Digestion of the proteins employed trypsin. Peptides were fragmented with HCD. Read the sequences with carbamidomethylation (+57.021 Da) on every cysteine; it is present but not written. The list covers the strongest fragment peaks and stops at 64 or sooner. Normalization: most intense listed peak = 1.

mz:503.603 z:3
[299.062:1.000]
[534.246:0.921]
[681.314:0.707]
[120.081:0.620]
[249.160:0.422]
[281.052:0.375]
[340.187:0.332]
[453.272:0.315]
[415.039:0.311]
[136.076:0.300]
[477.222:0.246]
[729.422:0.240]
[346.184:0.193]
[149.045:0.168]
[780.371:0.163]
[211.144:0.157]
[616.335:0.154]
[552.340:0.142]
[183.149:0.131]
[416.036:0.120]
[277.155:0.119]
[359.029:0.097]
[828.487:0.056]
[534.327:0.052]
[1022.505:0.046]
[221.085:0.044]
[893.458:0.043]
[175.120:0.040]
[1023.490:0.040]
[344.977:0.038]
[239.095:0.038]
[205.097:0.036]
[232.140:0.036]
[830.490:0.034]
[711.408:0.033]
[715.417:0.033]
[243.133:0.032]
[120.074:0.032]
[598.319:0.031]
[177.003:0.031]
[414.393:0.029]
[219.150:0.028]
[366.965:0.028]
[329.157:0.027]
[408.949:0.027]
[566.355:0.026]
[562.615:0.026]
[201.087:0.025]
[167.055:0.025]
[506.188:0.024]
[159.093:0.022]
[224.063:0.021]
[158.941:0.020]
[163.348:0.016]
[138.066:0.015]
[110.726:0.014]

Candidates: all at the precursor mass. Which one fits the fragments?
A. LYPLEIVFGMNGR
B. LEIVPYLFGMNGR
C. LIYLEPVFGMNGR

LYPLEIVFGMNGR, choice A. b and y ions matched in the spectrum: 13 for A, 9 for B and 9 for C.

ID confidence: 99%
Matched peaks: 120.081 [immonium F]; 136.076 [immonium Y]; 175.120 [y1]; 183.149 [internal PL-CO]; 205.097 [internal FG]; 211.144 [internal PL]; 232.140 [y2]; 243.133 [internal LE]; 249.160 [a2]; 277.155 [b2]; 329.157 [y3-NH3]; 340.187 [internal PLE]; 346.184 [y3]; 453.272 [internal PLEI]; 477.222 [y4]; 534.246 [y5]; 552.340 [internal PLEIV]; 598.319 [b5-H2O]; 616.335 [b5]; 681.314 [y6]; 711.408 [b6-H2O]; 729.422 [b6]; 780.371 [y7]; 828.487 [b7]; 893.458 [y8]; 1022.505 [y9]